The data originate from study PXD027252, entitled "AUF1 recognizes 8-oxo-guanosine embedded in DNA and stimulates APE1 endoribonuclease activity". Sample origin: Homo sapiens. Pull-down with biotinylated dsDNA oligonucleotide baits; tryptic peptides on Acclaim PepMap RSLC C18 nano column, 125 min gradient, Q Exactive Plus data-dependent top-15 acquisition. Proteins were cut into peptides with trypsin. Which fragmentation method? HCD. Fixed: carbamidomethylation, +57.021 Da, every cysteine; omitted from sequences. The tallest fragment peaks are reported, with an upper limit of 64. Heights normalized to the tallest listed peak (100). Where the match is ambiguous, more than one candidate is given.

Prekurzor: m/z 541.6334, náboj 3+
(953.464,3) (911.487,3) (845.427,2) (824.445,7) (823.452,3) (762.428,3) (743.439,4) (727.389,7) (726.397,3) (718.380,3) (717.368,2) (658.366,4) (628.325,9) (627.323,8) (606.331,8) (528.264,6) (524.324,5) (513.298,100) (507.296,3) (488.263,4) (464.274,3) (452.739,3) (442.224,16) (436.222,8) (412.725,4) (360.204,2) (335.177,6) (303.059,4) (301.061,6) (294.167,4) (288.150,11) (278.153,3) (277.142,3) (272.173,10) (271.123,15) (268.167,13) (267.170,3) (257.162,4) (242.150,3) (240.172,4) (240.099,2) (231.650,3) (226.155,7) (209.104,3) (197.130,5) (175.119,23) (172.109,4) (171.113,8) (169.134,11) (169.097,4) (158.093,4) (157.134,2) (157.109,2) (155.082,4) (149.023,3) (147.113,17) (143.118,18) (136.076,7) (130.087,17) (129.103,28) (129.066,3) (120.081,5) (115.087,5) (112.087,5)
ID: VAHRPVTQQGLTGMK
Chance of being right: 99%
Mods: none | Calculated monoisotopic mass: 1621.8722 Da | Matched intensity: 27% | Cleavages seen: 8 of 14 | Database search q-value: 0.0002 | Protein: Intraflagellar transport protein 74 homolog (IFT74, Q96LB3) | Protein's organism: Homo sapiens | Precursor neutral mass: 1621.878 Da
Assigned peaks: 129.103 is y1-H2O, 143.118 is a2, 147.113 is y1, 130.087 is y1-NH3, 171.113 is b2, 436.222 is y4, 606.331 is y6, 335.177 is y3, 112.087 is R-NH3 immonium, 743.439 is b7-H2O, 658.366 is y12 2+, 278.153 is y2, 464.274 is b4, 718.380 is y13-NH3 2+, 717.368 is y7-NH3, 845.427 is y8-NH3